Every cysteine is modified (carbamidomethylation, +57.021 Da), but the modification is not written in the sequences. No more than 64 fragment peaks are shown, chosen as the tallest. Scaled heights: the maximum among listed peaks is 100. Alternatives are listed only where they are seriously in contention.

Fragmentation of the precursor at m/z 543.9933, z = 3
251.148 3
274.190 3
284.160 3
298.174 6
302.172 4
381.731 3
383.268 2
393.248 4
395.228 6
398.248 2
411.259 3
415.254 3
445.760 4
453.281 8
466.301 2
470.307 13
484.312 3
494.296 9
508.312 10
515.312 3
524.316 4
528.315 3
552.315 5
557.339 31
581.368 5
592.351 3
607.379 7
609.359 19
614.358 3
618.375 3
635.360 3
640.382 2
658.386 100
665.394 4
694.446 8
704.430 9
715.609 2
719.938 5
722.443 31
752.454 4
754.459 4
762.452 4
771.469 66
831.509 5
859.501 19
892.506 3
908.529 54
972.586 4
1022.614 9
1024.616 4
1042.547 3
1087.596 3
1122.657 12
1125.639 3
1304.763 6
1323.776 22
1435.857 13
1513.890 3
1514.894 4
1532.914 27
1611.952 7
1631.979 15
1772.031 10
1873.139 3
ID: PPLSLTIHLTSPVVR - confident, 99%
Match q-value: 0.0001
Source protein: Interleukin enhancer-binding factor 3 (Ilf3, Q9Z1X4)
Position in protein: 163-177
Measured neutral mass: 1628.958 Da
Marked peaks:
251.148 3 int IH
274.190 3 y2
284.160 3 int SPV
298.174 6 int PLS
302.172 4 int SLT
381.731 3 unassigned
383.268 2 unassigned
393.248 4 unassigned
395.228 6 b4
398.248 2 unassigned
411.259 3 int PLSL
415.254 3 int LSLT
445.760 4 y8-H2O^2
453.281 8 y4-NH3
466.301 2 unassigned
470.307 13 y4
484.312 3 unassigned
494.296 9 unassigned
508.312 10 b5
515.312 3 unassigned
524.316 4 unassigned
528.315 3 b10-H2O^2
552.315 5 unassigned
557.339 31 y5
581.368 5 a6
592.351 3 unassigned
607.379 7 unassigned
609.359 19 b6
614.358 3 unassigned
618.375 3 y11^2
635.360 3 unassigned
640.382 2 y6-H2O
658.386 100 y6
665.394 4 unassigned
694.446 8 a7
704.430 9 b7-H2O
715.609 2 unassigned
719.938 5 unassigned
722.443 31 b7
752.454 4 unassigned
754.459 4 unassigned
762.452 4 unassigned
771.469 66 y7
831.509 5 a8
859.501 19 b8
892.506 3 unassigned
908.529 54 y8
972.586 4 b9
1022.614 9 unassigned
1024.616 4 unassigned
1042.547 3 unassigned
1087.596 3 unassigned
1122.657 12 y10
1125.639 3 unassigned
1304.763 6 y12-H2O
1323.776 22 unassigned
1435.857 13 y13
1513.890 3 unassigned
1514.894 4 y14-H2O
1532.914 27 y14
1611.952 7 unassigned
1631.979 15 unassigned
1772.031 10 unassigned
1873.139 3 unassigned

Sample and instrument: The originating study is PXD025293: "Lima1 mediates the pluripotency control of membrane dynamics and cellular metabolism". Sample species: Mus musculus. The peptides result from digestion with trypsin. The measurements were made on timsTOF Pro. These are deconvoluted peaks, so an ion of higher charge, the precursor included, can appear at its 1+ m/z.